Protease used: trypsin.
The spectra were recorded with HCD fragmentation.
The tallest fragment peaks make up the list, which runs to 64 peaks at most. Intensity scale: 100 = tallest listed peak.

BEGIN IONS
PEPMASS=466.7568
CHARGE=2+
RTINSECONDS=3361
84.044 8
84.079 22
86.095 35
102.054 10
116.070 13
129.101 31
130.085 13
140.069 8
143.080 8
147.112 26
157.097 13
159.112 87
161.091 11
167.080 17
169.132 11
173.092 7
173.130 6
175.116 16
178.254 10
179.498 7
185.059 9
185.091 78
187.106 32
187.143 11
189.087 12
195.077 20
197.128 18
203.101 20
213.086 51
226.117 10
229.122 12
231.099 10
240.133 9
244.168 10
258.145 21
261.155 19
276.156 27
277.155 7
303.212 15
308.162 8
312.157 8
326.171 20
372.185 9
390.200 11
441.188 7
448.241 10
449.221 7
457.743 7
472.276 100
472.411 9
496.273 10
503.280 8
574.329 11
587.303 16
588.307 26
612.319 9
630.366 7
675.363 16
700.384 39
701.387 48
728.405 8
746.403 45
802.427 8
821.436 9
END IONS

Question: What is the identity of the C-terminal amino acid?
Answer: Lysine (K)

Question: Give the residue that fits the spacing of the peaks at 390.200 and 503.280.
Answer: The match is leucine or isoleucine (L/I): gap 113.080, residue mass 113.084.

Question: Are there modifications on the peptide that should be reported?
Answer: None.

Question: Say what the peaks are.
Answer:
mz,ion
147.112,y1 +K
261.155,y2 +N
390.200,y3 +E
503.280,y4 +I
675.363,y6 +TA
746.403,y7 +A
187.106,b2 +SV
258.145,b3 +A
129.101,y1-H2O
130.085,y1-NH3
372.185,y3-H2O
728.405,y7-H2O
240.133,b3-H2O
159.112,a2
457.743,p-H2O(2+)
84.044,imm(E-H2O)
84.079,imm(K-NH3)
86.095,imm(L/I)
102.054,imm(E)

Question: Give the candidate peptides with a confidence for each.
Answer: SVATAIENK - 99%

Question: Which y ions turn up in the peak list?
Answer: y1, y2, y3, y4, y6 and y7.

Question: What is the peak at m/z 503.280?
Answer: The peak at m/z 503.280 belongs to y4, i.e. the last 4 residues (IENK), charge 1+.

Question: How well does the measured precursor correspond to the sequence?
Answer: +1.7 ppm, based on a calculated m/z of 466.7560.